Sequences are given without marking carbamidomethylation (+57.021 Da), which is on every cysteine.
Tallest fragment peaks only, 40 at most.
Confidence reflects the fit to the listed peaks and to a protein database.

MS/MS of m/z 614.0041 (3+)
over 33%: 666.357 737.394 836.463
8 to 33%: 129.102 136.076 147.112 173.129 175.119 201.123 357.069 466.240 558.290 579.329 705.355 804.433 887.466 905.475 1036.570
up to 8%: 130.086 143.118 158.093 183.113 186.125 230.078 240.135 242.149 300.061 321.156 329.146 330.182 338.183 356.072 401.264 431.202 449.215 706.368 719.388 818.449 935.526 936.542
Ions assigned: imm. Y (136.076), y1-NH3 (158.093), VT-CO internal (173.129), y1 (175.119), VT-H2O internal (183.113), VT internal (201.123), DN internal (230.078), IQ internal (242.149), y2-NH3 (321.156), DNV internal (329.146), y2 (338.183), y3-NH3 (449.215), y3 (466.240), b5 (558.290), y4 (579.329), y5 (666.357), b6 (705.355), y6-H2O (719.388), y6 (737.394), b7 (804.433), y7-H2O (818.449), y7 (836.463), b8-H2O (887.466), b8 (905.475), y8 (935.526), y9 (1036.570)
Putative peptide: TKDNVFVTVVASIQYR
Estimated confidence: 0.98
Molecular formula: C83H134N22O25
Stretches of unproven order: T1-V5

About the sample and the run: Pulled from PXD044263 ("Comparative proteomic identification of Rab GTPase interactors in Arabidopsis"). The origin of the sample is Arabidopsis thaliana. Sample details: strain: Col-0; material: roots; treatment: naphthyl acetic acid; dose: 5 µM; time: 3 days after treatment (17 days growth); medium: 0.3x Murashige and Skoog, 1% sucrose, liquid; extract: anti-GFP co-immunoprecipitation of crosslinked microsomes. Cleaved with trypsin. The experiment used Q Exactive as its mass spectrometer.